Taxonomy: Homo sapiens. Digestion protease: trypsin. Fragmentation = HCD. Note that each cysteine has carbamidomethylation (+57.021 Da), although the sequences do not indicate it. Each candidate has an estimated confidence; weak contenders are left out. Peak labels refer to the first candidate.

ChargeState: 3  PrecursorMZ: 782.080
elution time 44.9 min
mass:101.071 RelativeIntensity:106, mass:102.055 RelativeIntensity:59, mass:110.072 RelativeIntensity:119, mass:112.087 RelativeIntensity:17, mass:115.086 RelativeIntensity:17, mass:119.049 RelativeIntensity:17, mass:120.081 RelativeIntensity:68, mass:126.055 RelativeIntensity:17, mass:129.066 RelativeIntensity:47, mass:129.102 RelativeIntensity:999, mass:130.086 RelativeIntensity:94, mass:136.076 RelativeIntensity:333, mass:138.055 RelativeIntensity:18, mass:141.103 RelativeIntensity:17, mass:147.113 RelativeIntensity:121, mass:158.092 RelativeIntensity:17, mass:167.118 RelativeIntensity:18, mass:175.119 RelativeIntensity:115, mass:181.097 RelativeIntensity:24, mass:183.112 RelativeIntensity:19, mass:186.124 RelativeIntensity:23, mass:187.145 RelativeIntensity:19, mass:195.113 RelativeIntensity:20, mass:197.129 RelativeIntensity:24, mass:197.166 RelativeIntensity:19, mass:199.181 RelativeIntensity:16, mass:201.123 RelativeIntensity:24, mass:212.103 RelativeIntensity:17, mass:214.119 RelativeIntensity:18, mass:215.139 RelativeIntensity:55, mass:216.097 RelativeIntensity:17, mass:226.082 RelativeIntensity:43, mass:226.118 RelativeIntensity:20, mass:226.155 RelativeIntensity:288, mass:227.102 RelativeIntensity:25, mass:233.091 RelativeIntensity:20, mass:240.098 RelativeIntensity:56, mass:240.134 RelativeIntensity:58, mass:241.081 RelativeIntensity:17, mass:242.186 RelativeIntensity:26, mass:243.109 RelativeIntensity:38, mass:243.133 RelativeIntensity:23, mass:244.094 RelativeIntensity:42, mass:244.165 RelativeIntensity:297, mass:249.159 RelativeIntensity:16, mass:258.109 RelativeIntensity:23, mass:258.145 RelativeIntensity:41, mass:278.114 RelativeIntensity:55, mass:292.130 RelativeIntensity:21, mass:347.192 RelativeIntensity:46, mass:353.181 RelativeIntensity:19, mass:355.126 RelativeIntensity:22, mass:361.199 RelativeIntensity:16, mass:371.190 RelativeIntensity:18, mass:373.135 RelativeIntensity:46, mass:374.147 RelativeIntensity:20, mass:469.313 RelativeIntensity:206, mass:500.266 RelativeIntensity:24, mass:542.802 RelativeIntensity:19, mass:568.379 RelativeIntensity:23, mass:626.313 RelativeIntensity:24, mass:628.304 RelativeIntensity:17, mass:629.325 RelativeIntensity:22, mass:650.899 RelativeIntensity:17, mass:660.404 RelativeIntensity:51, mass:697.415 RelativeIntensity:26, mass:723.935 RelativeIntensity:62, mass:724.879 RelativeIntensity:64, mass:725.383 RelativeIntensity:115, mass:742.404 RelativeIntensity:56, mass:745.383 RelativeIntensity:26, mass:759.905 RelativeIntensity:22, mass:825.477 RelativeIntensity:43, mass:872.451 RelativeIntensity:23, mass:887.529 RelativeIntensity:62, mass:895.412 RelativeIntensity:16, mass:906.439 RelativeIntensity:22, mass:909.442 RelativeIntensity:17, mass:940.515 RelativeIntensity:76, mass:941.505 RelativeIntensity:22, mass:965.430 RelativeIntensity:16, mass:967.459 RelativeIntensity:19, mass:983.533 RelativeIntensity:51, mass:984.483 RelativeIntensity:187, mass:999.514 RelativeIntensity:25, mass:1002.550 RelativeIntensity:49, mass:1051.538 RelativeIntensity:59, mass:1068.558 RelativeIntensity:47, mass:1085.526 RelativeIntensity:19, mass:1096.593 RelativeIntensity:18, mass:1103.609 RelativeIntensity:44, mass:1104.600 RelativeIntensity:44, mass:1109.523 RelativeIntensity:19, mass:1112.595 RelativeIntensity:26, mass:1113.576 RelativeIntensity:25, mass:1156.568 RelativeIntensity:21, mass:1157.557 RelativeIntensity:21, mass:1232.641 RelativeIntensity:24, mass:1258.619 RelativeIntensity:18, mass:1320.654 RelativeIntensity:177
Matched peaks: y1 = 147.113 | y2 = 244.165 | y4 = 469.313 | y5 = 568.379 | y6 = 697.415 | y7 = 825.477 | y8 = 940.515 | y9 = 1068.558 | b2^2 = 129.102 | b3^2 = 186.124 | b5 = 629.325 | b6 = 742.404 | b8 = 999.514 | b8^2 = 500.266 | b9 = 1112.595 | y1-NH3 = 130.086 | y2-H2O = 226.155 | y9-NH3 = 1051.538 | b6-NH3 = 725.383 | b10-NH3 = 1258.619 | int. VP = 197.129 | int. EL-CO = 215.139 | int. NE-CO = 216.097 | int. NE-H2O = 226.082 | int. EQ-H2O = 240.098 | int. EL = 243.133 | int. NE = 244.094 | int. EQ = 258.109 | int. YQ = 292.130 | int. LEQ-H2O = 353.181 | int. NEE-H2O = 355.126 | int. LEQ = 371.190 | int. NEE = 373.135 | immonium Q = 101.071 | immonium E = 102.055 | immonium Y = 136.076
Peptide matches:
* KKNEELEQLYQDQEVPKPK as its M+1 isotope | 90%
PTMs: none; Molecular formula: C103H167N27O35; Calculated monoisotopic mass: 2342.2118 Da; Bond coverage: 14 of 18; From protein: Pyridoxine-5'-phosphate oxidase (PNPO, Q9NVS9); Location: 186-204; Measured neutral mass: 2343.218 Da (M+1 peak); Order taken from the database: E7-Q8, P16-K17